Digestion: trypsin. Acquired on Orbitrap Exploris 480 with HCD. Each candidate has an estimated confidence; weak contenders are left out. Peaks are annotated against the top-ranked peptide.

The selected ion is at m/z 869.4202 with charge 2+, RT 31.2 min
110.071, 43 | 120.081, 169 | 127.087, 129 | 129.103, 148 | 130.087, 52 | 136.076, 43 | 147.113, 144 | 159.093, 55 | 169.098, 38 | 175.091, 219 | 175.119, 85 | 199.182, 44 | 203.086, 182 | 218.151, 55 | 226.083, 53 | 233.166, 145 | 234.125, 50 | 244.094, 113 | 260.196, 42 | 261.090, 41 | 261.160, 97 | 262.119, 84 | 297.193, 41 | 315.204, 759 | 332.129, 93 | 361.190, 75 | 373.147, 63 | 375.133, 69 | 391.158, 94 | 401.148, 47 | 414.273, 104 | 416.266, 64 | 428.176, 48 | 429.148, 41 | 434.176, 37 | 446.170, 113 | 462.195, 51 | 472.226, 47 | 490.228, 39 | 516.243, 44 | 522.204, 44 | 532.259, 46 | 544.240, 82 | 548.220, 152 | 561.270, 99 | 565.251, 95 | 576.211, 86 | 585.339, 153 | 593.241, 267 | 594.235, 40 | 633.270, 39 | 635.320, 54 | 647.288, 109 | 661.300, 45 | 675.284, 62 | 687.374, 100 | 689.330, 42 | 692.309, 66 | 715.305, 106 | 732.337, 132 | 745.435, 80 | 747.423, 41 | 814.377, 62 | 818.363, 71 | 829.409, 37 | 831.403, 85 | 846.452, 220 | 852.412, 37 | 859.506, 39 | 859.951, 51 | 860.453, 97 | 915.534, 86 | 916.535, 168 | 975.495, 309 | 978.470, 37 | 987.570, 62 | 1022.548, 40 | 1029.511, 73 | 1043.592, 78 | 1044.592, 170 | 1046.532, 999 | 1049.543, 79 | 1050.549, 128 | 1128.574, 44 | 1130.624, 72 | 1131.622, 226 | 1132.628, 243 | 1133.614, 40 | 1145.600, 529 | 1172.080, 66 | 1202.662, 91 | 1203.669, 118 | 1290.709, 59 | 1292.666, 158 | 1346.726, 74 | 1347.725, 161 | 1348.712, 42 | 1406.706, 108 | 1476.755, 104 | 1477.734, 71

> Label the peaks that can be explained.
y1 +K = 147.113; y2 +A = 218.151; y3 +P = 315.204; y4 +V = 414.273; y6 +GN = 585.339; y8 +NF = 846.452; y9 +E = 975.495; y10 +A = 1046.532; y11 +V = 1145.600; y12 +F = 1292.666; y13 +N = 1406.706; b2 +AM = 203.086; b3 +E = 332.129; b4 +N = 446.170; b5 +F = 593.241; b6 +V = 692.309; y1-H2O = 129.103; y1-NH3 = 130.087; y3-H2O = 297.193; y10-NH3 = 1029.511; y11-NH3 = 1128.574; b4-NH3 = 429.148; b5-NH3 = 576.211; b6-NH3 = 675.284; a2 = 175.091; a5 = 565.251; internal PA = 169.098; internal EN-H2O = 226.083; internal NF-CO = 234.125; internal EN = 244.094; internal ME = 261.090; internal NF = 262.119; internal NFV = 361.190; internal MEN = 375.133; internal ENFV = 490.228; internal MENF = 522.204; imm(F) = 120.081

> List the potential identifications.
1) AMENFVAENFGNVPAK	0.99
Likely also present: LFEGSASGAGLTVEGALR/2 at m/z 867.95, with y1 = 175.119; b2 = 261.160; y4 = 416.266; y9 = 915.534; y11 = 1043.592; y12 = 1130.624